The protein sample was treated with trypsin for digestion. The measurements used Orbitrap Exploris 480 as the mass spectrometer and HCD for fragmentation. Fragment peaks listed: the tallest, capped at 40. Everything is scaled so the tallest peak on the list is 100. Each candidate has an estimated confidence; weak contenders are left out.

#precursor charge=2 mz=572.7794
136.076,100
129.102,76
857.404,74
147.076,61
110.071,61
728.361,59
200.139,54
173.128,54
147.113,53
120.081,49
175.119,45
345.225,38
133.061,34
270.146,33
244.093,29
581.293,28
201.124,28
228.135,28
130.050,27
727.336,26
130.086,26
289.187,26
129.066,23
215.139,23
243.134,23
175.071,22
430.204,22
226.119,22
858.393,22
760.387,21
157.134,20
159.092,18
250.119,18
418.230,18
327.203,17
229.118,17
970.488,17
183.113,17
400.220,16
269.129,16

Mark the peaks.
147.113 = y1, 289.187 = y3, 418.230 = y4, 581.293 = y5, 728.361 = y6, 857.404 = y7, 970.488 = y8, 175.071 = b2, 727.336 = b6, 129.102 = y1-H2O, 130.086 = y1-NH3, 200.139 = y2-H2O, 201.124 = y2-NH3, 400.220 = y4-H2O, 270.146 = b3-H2O, 147.076 = a2, 215.139 = IE-CO internal, 243.134 = IE internal, 120.081 = immonium F, 136.076 = immonium Y

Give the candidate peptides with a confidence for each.
* SSIEFYEAAK	0.99

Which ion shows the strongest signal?
What appears at m/z 136.076 is immonium Y, namely the immonium ion of tyrosine.

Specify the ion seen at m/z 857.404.
Assignment for m/z 857.404: y7, i.e. the last 7 residues (EFYEAAK), charge 1+.